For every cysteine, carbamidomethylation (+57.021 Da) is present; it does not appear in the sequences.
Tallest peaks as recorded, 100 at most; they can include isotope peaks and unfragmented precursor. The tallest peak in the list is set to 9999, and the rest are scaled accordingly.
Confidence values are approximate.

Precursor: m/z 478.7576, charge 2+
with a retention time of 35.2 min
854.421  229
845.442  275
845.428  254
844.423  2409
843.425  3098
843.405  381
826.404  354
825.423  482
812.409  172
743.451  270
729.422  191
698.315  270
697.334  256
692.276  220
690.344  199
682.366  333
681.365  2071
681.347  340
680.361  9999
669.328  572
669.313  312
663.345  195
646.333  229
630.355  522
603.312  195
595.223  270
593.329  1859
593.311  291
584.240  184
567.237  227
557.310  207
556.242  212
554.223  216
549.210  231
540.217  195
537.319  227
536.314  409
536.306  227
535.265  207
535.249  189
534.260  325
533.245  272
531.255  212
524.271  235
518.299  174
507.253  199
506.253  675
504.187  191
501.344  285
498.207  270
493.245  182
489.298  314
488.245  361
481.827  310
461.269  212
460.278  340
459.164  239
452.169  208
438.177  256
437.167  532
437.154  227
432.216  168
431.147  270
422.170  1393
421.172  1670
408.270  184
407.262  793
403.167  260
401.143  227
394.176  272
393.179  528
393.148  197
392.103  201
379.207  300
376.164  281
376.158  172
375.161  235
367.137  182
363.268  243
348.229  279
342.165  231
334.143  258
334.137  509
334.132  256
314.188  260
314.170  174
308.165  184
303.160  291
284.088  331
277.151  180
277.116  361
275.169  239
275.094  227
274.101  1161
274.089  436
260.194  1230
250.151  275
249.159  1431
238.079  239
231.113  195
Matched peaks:
ion	m/z
y2	260.19
y3	407.26
y4	536.31
y5	593.33
y6	680.36
y7	843.43
b2	277.15
y4-H2O	518.30
y6-NH3	663.35
y7-H2O	825.42
y7-NH3	826.40
a2	249.16
int. SGE	274.10
int. EF	277.12
int. GEF	334.14
int. SGEF	421.17
int. YSGE	437.17
y3 M+1	408.27
y6 M+1	681.37
y6 M+2	682.37
y7 M+1	844.42
y7 M+2	845.43
Proposed sequence: LYSGEFIK
Match confidence: 99%
Elemental formula: C46H69N9O13
Monoisotopic mass: 955.5015 Da
Error: -0.9 ppm
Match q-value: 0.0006
From protein: DRTGG domain-containing protein (NEF87_001704, A0ABY6HSH7)
Position in protein: 227-234
Taxon: Candidatus Lokiarchaeum
Observed mass: 955.501 Da
Order taken from the database: I7-K8

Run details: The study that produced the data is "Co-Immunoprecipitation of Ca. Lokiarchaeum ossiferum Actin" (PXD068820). The sample under study is from Candidatus Lokiarchaeum ossiferum. Recorded for this sample: material: formaldehyde-crosslinked cell lysate; treatment: anti-Lokiactin antibody pull-down; extract: immunoprecipitation, on-bead digest. Proteins were proteolysed with trypsin. MS instrument: timsTOF HT.